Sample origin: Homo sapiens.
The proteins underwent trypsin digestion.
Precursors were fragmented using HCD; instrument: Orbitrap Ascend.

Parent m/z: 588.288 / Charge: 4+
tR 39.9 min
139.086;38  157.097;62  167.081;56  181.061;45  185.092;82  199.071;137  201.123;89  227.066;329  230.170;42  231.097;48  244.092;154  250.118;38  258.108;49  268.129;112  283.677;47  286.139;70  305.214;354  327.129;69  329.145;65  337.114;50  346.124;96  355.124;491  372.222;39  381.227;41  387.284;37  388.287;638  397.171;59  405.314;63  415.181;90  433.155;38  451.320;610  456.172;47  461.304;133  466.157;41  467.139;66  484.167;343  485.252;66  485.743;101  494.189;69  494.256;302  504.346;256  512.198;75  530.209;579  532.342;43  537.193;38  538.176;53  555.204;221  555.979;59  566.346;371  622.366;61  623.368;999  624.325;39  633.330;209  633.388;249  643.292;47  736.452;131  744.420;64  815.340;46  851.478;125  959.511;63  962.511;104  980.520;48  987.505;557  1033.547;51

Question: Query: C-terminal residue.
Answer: Residue: lysine (K).

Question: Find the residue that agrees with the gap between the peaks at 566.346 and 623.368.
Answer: The observed gap, 57.022, agrees with the residue mass of glycine (G), 57.021.

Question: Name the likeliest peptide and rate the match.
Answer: {"[Acetyl]-S[Phospho]DQEAK[TMTpro]PSTEDLGDK[TMTpro]": "99%"}

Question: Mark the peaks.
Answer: 157.097 internal PS-CO, 167.081 internal PS-H2O, 185.092 internal PS, 227.066 b2-H3PO4, 231.097 internal TE, 244.092 internal DQ, 258.108 internal QE, 268.129 internal PST-H2O, 283.677 y2^2, 286.139 internal PST, 305.214 intact tag, 329.145 internal QEA, 346.124 internal TED, 355.124 b3-H3PO4, 415.181 internal PSTE, 433.155 internal STED, 451.320 y1, 484.167 b4-H3PO4, 494.256 b6-H3PO4^2, 504.346 internal AK[TMTpro], 530.209 internal PSTED, 555.204 b5-H3PO4, 566.346 y2, 623.368 y3, 624.325 y9-H2O^2, 633.330 y9^2, 633.388 internal EAK[TMTpro], 643.292 internal PSTEDL, 736.452 y4, 851.478 y5, 962.511 y6-H2O, 980.520 y6, 987.505 b6-H3PO4